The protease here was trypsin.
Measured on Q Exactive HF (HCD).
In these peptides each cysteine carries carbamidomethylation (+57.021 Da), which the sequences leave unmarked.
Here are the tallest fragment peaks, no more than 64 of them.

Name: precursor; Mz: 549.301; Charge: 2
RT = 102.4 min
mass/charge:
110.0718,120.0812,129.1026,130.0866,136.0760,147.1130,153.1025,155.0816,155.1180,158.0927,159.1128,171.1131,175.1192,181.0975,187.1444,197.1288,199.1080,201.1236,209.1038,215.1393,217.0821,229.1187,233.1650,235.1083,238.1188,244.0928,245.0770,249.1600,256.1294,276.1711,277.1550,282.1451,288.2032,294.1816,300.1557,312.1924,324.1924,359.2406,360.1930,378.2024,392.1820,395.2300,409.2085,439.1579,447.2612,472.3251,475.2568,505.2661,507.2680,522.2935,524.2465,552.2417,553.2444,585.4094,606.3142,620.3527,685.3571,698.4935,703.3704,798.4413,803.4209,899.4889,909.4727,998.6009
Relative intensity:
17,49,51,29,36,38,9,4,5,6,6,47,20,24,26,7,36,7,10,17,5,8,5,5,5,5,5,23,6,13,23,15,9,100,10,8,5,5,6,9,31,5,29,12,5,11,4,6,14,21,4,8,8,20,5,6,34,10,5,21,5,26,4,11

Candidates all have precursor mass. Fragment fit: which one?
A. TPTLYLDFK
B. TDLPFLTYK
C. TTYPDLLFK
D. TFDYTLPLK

Answer: A, TPTLYLDFK. Ion matches (b and y): 9 for A, 2 for B, 2 for C and 1 for D.

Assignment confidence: 99%
Peaks accounted for: 147.11 -> y1+, 294.18 -> y2+, 409.21 -> y3+, 522.29 -> y4+, 685.36 -> y5+, 798.44 -> y6+, 899.49 -> y7+, 199.11 -> b2+, 300.16 -> b3+, 129.10 -> y1-H2O+, 130.09 -> y1-NH3+, 276.17 -> y2-H2O+, 277.16 -> y2-NH3+, 392.18 -> y3-NH3+, 505.27 -> y4-NH3+, 181.10 -> b2-H2O+, 282.15 -> b3-H2O+, 395.23 -> b4-H2O+, 171.11 -> a2+, 187.14 -> TL-CO internal, 197.13 -> TL-H2O internal, 201.12 -> LD-CO internal, 215.14 -> TL internal, 229.12 -> LD internal, 312.19 -> PTL internal, 360.19 -> TLY-H2O internal, 378.20 -> TLY internal, 475.26 -> PTLY internal, 703.37 -> PTLYLD internal, 120.08 -> imm(F), 136.08 -> imm(Y)
Probably co-isolated: HADDILDEDIFQGR (3+), giving 175.12 -> y1+, 209.10 -> b2+, 439.16 -> b4+, 507.27 -> y4+, 552.24 -> b5+, 620.35 -> y5+